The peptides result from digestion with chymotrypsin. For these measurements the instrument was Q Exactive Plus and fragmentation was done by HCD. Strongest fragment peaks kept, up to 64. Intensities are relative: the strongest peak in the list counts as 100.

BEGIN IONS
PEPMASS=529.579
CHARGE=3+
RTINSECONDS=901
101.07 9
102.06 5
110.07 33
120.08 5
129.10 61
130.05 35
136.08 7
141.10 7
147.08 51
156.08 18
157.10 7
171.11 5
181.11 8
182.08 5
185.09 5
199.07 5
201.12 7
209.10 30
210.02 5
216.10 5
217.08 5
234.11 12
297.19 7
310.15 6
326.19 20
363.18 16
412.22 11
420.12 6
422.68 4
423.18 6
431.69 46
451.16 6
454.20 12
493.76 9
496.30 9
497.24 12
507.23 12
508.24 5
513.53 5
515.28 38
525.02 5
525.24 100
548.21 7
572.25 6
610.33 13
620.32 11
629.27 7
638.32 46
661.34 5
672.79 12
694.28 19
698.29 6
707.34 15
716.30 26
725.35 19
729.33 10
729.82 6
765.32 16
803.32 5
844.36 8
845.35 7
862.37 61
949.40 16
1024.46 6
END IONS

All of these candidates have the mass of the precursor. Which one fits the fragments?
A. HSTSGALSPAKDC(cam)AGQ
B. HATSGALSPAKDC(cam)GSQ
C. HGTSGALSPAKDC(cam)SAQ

The answer is B. Number of matched b and y ions: 1 for A, 15 for B and 1 for C.

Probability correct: 99%
What each peak is: 525.24 (b6+), 862.37 (y8+), 147.08 (y1+), 431.69 (y8++), 638.32 (b7+), 130.05 (y1-NH3+), 110.07 (imm(H)), 209.10 (b2+), 725.35 (b8+), 694.28 (y6+), 765.32 (y7+), 949.40 (y9+), 363.18 (b8++), 707.34 (b8-H2O+), 610.33 (a7+), 454.20 (b5+), 234.11 (y2+), 507.23 (b6-H2O+), 497.24 (a6+), 620.32 (b7-H2O+), 412.22 (int. PAKD), 101.07 (imm(Q)), 844.36 (y8-H2O+), 181.11 (a2+), 845.35 (y8-NH3+), 201.12 (int. LS), 629.27 (int. PAKDC(cam)G), 297.19 (int. PAK), 157.10 (int. SP-CO), 423.18 (y8-NH3++), 572.25 (int. PAKDC(cam)), 420.12 (int. DC(cam)GS), 451.16 (y4+), 310.15 (b3+), 185.09 (int. SP), 216.10 (y2-H2O+), 217.08 (y2-NH3+), 422.68 (y8-H2O++)